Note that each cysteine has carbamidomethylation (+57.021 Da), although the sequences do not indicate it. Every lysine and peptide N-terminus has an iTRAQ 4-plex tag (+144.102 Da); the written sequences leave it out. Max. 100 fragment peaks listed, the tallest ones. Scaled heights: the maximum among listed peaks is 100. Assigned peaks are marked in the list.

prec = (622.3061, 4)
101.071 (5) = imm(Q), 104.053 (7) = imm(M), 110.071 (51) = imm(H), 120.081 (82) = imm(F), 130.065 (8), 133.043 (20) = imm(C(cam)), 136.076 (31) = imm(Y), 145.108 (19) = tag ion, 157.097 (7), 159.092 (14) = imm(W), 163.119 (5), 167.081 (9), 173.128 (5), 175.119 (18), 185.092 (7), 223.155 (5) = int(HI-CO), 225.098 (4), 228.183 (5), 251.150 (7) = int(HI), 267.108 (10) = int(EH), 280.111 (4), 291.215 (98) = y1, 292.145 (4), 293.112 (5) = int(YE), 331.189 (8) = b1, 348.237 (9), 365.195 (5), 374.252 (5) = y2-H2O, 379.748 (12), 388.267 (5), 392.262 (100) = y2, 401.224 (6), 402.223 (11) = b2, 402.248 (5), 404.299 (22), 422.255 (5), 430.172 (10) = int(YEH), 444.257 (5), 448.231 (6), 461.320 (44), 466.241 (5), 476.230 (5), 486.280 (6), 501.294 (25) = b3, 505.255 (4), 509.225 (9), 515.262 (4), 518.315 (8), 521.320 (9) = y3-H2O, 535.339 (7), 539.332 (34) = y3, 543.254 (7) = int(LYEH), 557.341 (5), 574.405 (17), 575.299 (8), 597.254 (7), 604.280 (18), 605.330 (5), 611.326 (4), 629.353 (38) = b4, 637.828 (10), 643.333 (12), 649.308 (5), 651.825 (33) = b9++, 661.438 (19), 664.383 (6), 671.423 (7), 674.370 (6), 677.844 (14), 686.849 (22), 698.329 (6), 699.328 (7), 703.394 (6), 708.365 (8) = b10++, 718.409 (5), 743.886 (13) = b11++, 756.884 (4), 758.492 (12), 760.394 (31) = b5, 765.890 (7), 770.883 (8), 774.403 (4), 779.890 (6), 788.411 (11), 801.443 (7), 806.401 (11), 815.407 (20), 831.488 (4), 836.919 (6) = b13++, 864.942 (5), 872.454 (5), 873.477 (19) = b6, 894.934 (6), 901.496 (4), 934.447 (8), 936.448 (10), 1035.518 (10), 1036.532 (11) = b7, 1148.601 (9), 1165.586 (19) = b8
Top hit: WAVQMLYEHIAADDCFTK (secure)
Modified residues: only the fixed ones | Formula: C107[13C]6H168N26[15N]2O31S2 | Calculated monoisotopic mass: 2485.2014 Da | Mass error: -2.4 ppm | Share of listed intensity explained: 56% | From protein: Lanosterol synthase (Lss, Q8BLN5) | Residues whose order the peaks leave open: A12-D13, D14-C15

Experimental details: organism=Mus musculus. Recorded for this sample: material: sperm; itraq mix: Cmtm4 knockout and wild type. The digest was prepared with trypsin. The mass spectrometer was Q Exactive.